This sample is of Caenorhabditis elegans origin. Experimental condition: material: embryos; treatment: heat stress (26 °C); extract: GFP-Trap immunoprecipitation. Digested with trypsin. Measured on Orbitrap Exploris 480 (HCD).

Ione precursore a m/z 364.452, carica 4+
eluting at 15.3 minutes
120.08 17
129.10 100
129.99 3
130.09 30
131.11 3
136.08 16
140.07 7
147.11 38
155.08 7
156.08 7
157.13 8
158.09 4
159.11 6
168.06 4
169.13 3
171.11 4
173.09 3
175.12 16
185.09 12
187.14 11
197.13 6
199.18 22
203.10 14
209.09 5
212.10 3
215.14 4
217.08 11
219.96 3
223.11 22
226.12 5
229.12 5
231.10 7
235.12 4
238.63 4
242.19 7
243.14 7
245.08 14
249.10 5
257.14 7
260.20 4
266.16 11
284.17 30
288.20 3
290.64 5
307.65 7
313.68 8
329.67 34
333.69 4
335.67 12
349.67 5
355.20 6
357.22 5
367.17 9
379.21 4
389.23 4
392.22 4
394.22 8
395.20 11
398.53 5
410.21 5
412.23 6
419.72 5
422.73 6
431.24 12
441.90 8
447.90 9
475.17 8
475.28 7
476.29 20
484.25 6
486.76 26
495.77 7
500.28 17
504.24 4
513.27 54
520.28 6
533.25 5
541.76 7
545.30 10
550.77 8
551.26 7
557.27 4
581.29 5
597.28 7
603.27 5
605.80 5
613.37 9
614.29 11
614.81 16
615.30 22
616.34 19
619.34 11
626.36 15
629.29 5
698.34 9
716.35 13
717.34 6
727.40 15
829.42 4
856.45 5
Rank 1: ILKDEETLTQHK
Match confidence: very high, 99%
Modified residues: none; Formula: C63H107N17O22; Calculated monoisotopic mass: 1453.7777 Da; Cleavages seen: 10 of 11; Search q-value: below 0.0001; Residues the ladder does not order: D4-E5
Fragment annotation: y1-H2O+ = 129.10 | y1-NH3+ = 130.09 | y1+ = 147.11 | b3-H2O++ = 169.13 | a2+ = 199.18 | y6+++ = 243.14 | y4++ = 257.14 | y2-H2O+ = 266.16 | y2+ = 284.17 | y5++ = 313.68 | y6-H2O++ = 355.20 | int. TQH = 367.17 | y3-H2O+ = 394.22 | y3-NH3+ = 395.20 | y10+++ = 410.21 | y3+ = 412.23 | y7-H2O++ = 419.72 | y11+++ = 447.90 | int. DEET = 475.17 | y8-H2O++ = 484.25 | y4+ = 513.27 | y9-H2O++ = 541.76 | y9++ = 550.77 | y10-H2O++ = 605.80 | y10++ = 614.81 | y5+ = 626.36 | y6+ = 727.40 | b7+ = 829.42 | y7+ = 856.45